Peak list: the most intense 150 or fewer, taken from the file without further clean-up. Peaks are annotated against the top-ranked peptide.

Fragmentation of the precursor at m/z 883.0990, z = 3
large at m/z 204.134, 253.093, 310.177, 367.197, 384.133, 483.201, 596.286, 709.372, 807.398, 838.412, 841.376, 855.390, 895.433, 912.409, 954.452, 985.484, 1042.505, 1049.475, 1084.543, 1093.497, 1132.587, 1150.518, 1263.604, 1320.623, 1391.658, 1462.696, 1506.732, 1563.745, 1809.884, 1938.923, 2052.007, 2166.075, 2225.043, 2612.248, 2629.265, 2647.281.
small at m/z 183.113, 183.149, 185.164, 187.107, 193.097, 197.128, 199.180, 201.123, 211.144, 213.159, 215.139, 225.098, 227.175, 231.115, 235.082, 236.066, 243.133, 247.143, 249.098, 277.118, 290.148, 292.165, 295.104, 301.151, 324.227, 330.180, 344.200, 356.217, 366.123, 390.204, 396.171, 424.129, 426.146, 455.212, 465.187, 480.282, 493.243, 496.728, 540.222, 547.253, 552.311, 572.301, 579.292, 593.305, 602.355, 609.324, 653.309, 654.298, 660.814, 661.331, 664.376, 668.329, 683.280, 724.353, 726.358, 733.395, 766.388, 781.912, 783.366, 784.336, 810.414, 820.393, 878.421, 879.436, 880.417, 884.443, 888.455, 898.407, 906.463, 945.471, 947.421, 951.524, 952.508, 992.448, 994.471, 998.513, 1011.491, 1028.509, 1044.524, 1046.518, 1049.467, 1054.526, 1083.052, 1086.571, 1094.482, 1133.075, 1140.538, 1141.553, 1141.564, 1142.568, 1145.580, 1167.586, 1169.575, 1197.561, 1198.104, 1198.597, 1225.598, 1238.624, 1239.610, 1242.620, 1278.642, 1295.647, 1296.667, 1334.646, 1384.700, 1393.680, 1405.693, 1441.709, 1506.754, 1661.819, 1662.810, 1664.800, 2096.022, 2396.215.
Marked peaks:
310.177 → y2
609.324 → y4
724.353 → y5
855.390 → y6
912.409 → y7
1049.475 → y8
1150.518 → y9
1263.604 → y10
1320.623 → y11
660.814 → y11^2
1391.658 → y12
1462.696 → y13
1563.745 → y14
1809.884 → y16
1938.923 → y17
2052.007 → y18
1083.052 → y19^2
1132.587 → y20^2
1198.104 → y21^2
253.093 → b2
384.133 → b3
483.201 → b4
596.286 → b5
709.372 → b6
838.412 → b7
985.484 → b8
493.243 → b8^2
1084.543 → b9
593.305 → b10^2
1384.700 → b13
2225.043 → b20
292.165 → y2-H2O
235.082 → b2-H2O
366.123 → b3-H2O
465.187 → b4-H2O
820.393 → b7-H2O
1167.586 → b10-H2O
1238.624 → b11-H2O
225.098 → a2
810.414 → a7
2647.281 → parent
183.113 → internal VT-H2O
185.164 → internal VL-CO
197.128 → internal IT-H2O
199.180 → internal LL-CO
201.123 → internal VT
213.159 → internal VL
215.139 → internal IT
227.175 → internal LL
231.115 → internal MV
243.133 → internal LE
247.143 → internal FV
277.118 → internal EF
301.151 → internal TAAG
344.200 → internal MVL
356.217 → internal LLE
390.204 → internal LEF
1198.597 → y21^2 iso1
Top hit: DHMVLLEFVTAAGITHGMDE(cam)LYK
Probability correct: 35%
Close rivals: DHMVLLEFVTAAGITHGMDELYK(cam), 20%; DHMVLLEFVTAAGITHGMD(cam)ELYK, 10%; DHMVLLEFVTAAGITHGM(cam)DELYK, 5%
Too few site-determining ions to place the modification firmly.

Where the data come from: Sampled organism(s): Flavobacterium johnsoniae. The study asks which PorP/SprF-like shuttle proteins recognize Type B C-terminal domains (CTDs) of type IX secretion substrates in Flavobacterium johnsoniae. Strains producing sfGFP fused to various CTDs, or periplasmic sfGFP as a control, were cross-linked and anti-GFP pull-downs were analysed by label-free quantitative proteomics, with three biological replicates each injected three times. Protein cleavage by trypsin. The spectra were recorded on Q Exactive Plus. The peak lists were processed by MaxQuant, which moves fragments of known charge to their 1+ m/z.